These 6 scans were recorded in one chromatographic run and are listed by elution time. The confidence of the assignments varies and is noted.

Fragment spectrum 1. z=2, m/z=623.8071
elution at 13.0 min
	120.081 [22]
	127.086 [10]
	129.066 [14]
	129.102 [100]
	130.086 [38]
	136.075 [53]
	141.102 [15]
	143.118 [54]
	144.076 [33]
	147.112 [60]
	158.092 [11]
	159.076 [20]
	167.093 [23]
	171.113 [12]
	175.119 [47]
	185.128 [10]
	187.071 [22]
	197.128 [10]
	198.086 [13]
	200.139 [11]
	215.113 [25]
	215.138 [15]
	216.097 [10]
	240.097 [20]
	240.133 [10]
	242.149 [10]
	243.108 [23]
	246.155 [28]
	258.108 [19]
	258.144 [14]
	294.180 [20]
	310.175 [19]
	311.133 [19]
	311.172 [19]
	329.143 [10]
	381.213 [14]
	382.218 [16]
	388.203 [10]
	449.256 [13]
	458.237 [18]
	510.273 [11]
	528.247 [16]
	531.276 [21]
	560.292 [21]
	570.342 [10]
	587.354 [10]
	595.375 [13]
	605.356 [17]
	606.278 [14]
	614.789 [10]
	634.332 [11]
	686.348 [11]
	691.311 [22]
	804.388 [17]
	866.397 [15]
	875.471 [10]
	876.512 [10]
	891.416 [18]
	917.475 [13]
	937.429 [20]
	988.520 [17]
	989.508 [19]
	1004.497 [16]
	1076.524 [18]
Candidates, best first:
* DAAEH(cam)TLAAYK (confidence 45%)
* DAAE(cam)HTLAAYK (confidence 20%)
Positional isomers that this scan does not fully resolve.
Fragment matches under the best match:
- y1-18, 129.102
- y1-17, 130.086
- Y immonium, 136.075
- y1, 147.112
- a2, 159.076
- b2, 187.071
- b3-18, 240.097
- b3, 258.108
- y2, 310.175
- y3, 381.213
- b8, 866.397
- b9, 937.429
- y8, 989.508

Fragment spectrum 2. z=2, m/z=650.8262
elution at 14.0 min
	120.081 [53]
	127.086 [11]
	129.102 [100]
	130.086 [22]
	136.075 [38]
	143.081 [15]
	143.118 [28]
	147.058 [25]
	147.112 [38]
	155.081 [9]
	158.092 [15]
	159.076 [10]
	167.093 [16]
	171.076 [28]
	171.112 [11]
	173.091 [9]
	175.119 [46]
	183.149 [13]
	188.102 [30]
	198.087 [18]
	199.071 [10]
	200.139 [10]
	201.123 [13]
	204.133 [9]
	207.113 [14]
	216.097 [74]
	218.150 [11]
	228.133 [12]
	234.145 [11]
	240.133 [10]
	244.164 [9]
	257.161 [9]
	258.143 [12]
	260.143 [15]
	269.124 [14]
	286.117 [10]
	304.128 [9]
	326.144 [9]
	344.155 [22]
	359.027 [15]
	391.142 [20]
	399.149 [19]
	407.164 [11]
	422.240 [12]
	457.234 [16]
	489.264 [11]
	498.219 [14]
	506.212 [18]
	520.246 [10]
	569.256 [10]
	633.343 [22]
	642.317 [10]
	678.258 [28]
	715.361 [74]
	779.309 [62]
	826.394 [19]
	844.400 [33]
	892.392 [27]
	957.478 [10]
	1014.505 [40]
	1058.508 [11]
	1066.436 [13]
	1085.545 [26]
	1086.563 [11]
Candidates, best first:
* NTAGIEPED(cam)VAK (confidence 70%)
Fragment matches:
- y1-18, 129.102
- y1-17, 130.086
- y1, 147.112
- a2, 188.102
- b2-18, 198.087
- b2-17, 199.071
- y2-18, 200.139
- y2-17, 201.123
- b2, 216.097
- y2, 218.150
- b3-18, 269.124
- b4-18, 326.144
- b4, 344.155
- internal PED(cam), 399.149
- b5, 457.234
- y4, 489.264
- internal PED(cam)V, 498.219
- b6-17, 569.256
- y6, 715.361
- y7-18, 826.394
- y7, 844.400
- y8, 957.478
- y9, 1014.505
- y10, 1085.545

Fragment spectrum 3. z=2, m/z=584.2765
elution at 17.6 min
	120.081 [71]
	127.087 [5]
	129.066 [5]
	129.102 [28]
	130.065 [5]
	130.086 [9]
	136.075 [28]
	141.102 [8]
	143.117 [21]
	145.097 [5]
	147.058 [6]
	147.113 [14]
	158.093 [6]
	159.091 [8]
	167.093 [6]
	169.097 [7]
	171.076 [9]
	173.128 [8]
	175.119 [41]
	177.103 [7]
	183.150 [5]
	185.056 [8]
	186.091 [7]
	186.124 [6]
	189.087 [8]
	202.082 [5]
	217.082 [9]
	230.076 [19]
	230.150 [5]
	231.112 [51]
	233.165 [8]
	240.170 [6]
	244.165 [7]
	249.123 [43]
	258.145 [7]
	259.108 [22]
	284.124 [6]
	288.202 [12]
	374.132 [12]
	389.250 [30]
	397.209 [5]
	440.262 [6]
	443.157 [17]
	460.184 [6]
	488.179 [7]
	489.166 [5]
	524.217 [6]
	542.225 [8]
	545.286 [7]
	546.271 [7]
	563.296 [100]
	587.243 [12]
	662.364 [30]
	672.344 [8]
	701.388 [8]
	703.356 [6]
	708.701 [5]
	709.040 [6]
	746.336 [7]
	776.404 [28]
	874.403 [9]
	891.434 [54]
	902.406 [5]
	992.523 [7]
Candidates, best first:
* EFDNVC(pam)TLR (confidence 90%)
Modifications: propionamide on C6
Precursor error: -0.5 ppm
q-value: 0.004
Fragment matches:
- F immonium, 120.081
- y1-17, 158.093
- y1, 175.119
- internal DN-28, 202.082
- internal DN, 230.076
- a2, 249.123
- b2-18, 259.108
- y2, 288.202
- b3-18, 374.132
- y3, 389.250
- b4-18, 488.179
- y4-18, 545.286
- y4-17, 546.271
- y4, 563.296
- b5-18, 587.243
- y5, 662.364
- y6, 776.404
- y7-17, 874.403
- y7, 891.434

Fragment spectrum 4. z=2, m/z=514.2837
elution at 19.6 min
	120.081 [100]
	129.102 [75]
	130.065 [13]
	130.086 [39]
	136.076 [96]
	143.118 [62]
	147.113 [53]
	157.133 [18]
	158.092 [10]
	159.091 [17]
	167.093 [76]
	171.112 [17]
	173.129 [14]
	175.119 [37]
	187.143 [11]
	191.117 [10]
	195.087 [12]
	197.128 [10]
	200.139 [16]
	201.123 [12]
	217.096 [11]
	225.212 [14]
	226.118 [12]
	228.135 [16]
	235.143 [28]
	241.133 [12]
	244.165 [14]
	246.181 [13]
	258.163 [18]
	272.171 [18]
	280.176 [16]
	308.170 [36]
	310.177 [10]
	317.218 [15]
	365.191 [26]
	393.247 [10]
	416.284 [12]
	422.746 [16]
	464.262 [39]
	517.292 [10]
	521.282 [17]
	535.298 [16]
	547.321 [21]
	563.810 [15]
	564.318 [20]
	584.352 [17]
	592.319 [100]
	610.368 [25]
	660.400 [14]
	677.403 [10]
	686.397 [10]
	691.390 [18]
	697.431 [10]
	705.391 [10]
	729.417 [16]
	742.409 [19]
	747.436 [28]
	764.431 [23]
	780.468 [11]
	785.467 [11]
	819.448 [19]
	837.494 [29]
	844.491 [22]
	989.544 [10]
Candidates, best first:
* VYSVGQFVK picked at isotope +1 (confidence 80%)
Fragment matches:
- F immonium, 120.081
- y1-18, 129.102
- y1-17, 130.086
- Y immonium, 136.076
- y1, 147.113
- a2, 235.143
- y2, 246.181
- y3, 393.247
- y6, 677.403
- y7, 764.431

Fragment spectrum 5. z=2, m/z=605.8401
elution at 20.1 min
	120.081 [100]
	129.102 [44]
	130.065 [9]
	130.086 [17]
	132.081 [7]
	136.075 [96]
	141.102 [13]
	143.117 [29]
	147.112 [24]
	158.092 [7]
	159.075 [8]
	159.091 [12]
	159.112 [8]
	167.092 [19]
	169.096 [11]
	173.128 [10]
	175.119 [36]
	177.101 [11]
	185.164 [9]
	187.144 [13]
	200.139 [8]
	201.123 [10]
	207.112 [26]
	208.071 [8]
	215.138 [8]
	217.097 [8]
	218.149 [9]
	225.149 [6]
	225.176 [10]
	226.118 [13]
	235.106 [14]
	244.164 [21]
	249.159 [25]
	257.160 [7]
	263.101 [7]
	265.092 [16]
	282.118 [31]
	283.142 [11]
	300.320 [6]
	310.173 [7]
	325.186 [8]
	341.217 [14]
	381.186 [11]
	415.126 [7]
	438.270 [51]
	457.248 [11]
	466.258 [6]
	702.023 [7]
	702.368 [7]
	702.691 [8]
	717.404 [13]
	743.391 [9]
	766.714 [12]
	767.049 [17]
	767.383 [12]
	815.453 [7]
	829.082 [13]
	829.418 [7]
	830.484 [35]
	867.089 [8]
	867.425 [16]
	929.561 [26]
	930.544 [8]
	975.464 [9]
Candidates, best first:
* SH(cam)VLLFPGGAR (confidence 50%)
* (cam)-SHVLLFPGGAR (confidence 20%)
* APQVYTIPPPK (confidence 10%)
Fragment matches under the best match:
- F immonium, 120.081
- y1-17, 158.092
- y1, 175.119
- b2, 282.118
- b3, 381.186
- y5, 457.248
- y7, 717.404
- y8, 830.484
- y9, 929.561

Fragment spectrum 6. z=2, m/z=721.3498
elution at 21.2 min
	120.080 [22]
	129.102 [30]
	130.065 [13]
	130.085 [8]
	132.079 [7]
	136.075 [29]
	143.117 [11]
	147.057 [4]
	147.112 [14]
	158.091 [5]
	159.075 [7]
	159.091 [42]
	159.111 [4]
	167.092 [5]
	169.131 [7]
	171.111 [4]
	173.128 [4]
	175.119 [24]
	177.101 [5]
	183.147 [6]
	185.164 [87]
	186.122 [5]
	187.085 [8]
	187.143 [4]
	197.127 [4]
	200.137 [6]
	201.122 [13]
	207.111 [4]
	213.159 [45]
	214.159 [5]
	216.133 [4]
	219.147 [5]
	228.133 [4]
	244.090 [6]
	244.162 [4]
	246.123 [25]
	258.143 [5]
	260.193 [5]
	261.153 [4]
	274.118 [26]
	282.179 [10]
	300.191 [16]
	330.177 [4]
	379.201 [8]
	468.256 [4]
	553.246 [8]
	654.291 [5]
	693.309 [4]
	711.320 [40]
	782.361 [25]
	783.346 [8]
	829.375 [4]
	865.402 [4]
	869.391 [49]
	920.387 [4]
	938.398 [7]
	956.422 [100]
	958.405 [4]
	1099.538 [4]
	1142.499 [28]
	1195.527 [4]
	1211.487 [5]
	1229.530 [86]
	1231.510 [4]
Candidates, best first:
* VISWSSAGTC(pam)GFR (confidence 75%)
Fragment matches:
- F immonium, 120.080
- y1-17, 158.091
- internal SA, 159.075
- W immonium, 159.091
- internal IS-28, 173.128
- y1, 175.119
- a2, 185.164
- internal IS, 201.122
- b2, 213.159
- internal SW-28, 246.123
- internal SW, 274.118
- b3-18, 282.179
- b3, 300.191
- b4-18, 468.256
- y6-18, 693.309
- y6, 711.320
- y7, 782.361
- y8, 869.391
- y9, 956.422
- y10, 1142.499
- y11, 1229.530

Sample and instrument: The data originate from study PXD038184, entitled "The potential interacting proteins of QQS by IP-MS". The sample was obtained from Arabidopsis thaliana. The study looks for proteins that interact with QQS during Arabidopsis pollen development. Anther proteins from wild type and from plants overexpressing tagged QQS (35S:QQS-Flag or 35S:QQS-GFP) at flower stages 12-15 were immunoprecipitated with anti-Flag or GFP-Trap beads and analysed by mass spectrometry. Digestion enzyme: trypsin. Acquisition details: instrument LTQ, fragmentation HCD.